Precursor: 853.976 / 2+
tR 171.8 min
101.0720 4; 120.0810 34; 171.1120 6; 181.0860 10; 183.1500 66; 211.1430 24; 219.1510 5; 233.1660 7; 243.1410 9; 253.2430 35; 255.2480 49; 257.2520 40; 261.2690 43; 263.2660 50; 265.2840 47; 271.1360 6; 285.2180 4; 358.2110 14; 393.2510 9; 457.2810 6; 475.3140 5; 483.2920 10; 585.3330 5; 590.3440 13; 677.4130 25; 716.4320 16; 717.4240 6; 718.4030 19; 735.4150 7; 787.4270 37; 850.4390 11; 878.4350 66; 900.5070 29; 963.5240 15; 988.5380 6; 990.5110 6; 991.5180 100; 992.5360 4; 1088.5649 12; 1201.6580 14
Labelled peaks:
m/z 716.4320: y6
m/z 475.3140: b2 +(+304.21)-GI
m/z 590.3440: b3 +D
m/z 718.4030: b4 +Q
m/z 878.4350: b5 +C(+57.02)
m/z 991.5180: b6 +I
m/z 1088.5649: b7 +P
m/z 1201.6580: b8 +L
m/z 850.4390: a5
m/z 963.5240: a6
m/z 358.2110: internal-PLF
m/z 457.2810: internal-PLFV
m/z 101.0720: immonium Q
m/z 120.0810: immonium F
Best hit: (+304.21)-GIDQC(+57.02)IPLFVQL
Conf.: 99%
Other possibilities: none close
Mods: a TMTpro tag on the N-terminus and carbamidomethylation on C5; Calculated mass: 1705.9398 Da; Bonds covered: 7 of 11; Neutral mass: 1705.937 Da; Specificity: one end was not made by the enzyme; Order taken from the database: G1-I2, F9-L12

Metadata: Source organism: Cricetulus griseus. Recorded for this sample: run type: fraction series; strain: CHO-K1 GS; material: cells; extract: tryptic peptides, high pH reversed-phase fraction; fraction: fraction 3. The digesting enzyme was trypsin. Analysis was carried out on timsTOF Pro.